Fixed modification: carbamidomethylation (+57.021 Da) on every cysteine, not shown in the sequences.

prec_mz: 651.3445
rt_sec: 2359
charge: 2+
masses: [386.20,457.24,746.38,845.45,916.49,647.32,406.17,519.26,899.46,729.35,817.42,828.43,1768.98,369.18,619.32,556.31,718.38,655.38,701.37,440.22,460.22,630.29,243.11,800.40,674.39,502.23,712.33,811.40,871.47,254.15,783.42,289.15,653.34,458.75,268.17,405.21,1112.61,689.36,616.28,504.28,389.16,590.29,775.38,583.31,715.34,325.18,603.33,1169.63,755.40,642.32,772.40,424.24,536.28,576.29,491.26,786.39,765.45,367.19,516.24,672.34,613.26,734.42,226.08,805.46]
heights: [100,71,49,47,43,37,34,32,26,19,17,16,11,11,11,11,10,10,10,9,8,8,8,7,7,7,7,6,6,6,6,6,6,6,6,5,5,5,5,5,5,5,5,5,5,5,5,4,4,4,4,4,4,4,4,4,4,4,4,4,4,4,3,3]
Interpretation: NQYLQVVAPVGN
Assignment confidence: firm
Theoretical neutral mass: 1300.6776 Da
Cleavages seen: 10 of 11
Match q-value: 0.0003
Protein match: TonB-linked outer membrane protein, SusC/RagA family (SAMN05444388_10228, A0A1M5IBV6)
Location: 713-724
Measured neutral mass: 1300.674 Da
Ion assignments:
mz,ion
226.08,b2-NH3
243.11,b2
254.15,int PVG
268.17,int VAP
289.15,y3
325.18,int APVG
369.18,y4-NH3
386.20,y4
405.21,int QYL
406.17,b3
440.22,y5-NH3
457.24,y5
491.26,a4
502.23,b4-NH3
504.28,int YLQV
519.26,b4
556.31,y6
630.29,b5-NH3
647.32,b5
655.38,y7
729.35,b6-NH3
746.38,b6
828.43,b7-NH3
845.45,b7
899.46,b8-NH3
916.49,b8
1112.61,b10
1169.63,b11

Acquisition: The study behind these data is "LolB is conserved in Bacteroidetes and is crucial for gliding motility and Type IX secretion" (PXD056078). The biological source of the sample is Flavobacterium johnsoniae. Digest: trypsin. The mass spectrometer used for acquisition was timsTOF Pro.